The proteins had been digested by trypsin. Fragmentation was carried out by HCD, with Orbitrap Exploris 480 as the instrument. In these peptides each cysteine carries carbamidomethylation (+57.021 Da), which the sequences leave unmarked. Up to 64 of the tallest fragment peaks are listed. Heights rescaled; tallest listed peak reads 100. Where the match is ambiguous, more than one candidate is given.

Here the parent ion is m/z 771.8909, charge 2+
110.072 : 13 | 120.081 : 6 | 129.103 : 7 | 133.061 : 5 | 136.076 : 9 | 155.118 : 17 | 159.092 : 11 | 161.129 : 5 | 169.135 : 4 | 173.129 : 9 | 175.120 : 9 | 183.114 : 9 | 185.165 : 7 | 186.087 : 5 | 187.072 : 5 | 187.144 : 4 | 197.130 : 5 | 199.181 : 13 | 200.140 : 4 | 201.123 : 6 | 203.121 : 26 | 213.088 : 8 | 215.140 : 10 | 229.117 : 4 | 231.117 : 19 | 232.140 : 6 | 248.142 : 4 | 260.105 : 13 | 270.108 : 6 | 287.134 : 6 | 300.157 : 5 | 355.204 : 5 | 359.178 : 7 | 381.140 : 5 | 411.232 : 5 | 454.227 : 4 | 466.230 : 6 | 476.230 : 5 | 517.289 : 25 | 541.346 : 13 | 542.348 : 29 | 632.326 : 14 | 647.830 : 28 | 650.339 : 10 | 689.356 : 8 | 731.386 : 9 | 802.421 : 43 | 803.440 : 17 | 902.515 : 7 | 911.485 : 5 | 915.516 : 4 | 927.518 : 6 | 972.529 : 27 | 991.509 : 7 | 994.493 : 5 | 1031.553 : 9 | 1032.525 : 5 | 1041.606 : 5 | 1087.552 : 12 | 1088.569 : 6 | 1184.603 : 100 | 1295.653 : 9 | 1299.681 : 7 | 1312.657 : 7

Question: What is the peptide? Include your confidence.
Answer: VMQPDGIAVDWVGR
Probability: 99%
Alternatives: nothing close

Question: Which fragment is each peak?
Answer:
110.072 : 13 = ? | 120.081 : 6 = ? | 129.103 : 7 = ? | 133.061 : 5 = ? | 136.076 : 9 = ? | 155.118 : 17 = ? | 159.092 : 11 = Imm-W | 161.129 : 5 = ? | 169.135 : 4 = ? | 173.129 : 9 = ? | 175.120 : 9 = y1 | 183.114 : 9 = ? | 185.165 : 7 = ? | 186.087 : 5 = ? | 187.072 : 5 = ? | 187.144 : 4 = ? | 197.130 : 5 = ? | 199.181 : 13 = ? | 200.140 : 4 = ? | 201.123 : 6 = ? | 203.121 : 26 = a2 | 213.088 : 8 = int. PD | 215.140 : 10 = ? | 229.117 : 4 = ? | 231.117 : 19 = b2 | 232.140 : 6 = y2 | 248.142 : 4 = ? | 260.105 : 13 = int. MQ | 270.108 : 6 = int. PDG | 287.134 : 6 = ? | 300.157 : 5 = ? | 355.204 : 5 = ? | 359.178 : 7 = b3 | 381.140 : 5 = ? | 411.232 : 5 = ? | 454.227 : 4 = int. PDGIA | 466.230 : 6 = ? | 476.230 : 5 = ? | 517.289 : 25 = y4 | 541.346 : 13 = ? | 542.348 : 29 = ? | 632.326 : 14 = y5 | 647.830 : 28 = y12-H2O 2+ | 650.339 : 10 = ? | 689.356 : 8 = ? | 731.386 : 9 = y6 | 802.421 : 43 = y7 | 803.440 : 17 = ? | 902.515 : 7 = ? | 911.485 : 5 = ? | 915.516 : 4 = y8 | 927.518 : 6 = ? | 972.529 : 27 = y9 | 991.509 : 7 = ? | 994.493 : 5 = ? | 1031.553 : 9 = ? | 1032.525 : 5 = ? | 1041.606 : 5 = ? | 1087.552 : 12 = y10 | 1088.569 : 6 = ? | 1184.603 : 100 = y11 | 1295.653 : 9 = y12-NH3 | 1299.681 : 7 = ? | 1312.657 : 7 = y12

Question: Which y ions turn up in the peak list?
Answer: y1, y2, y4, y5, y6, y7, y8, y9, y10, y11 and y12.

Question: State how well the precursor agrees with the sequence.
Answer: That is an error of +0.8 ppm, since the calculated m/z is 771.8903.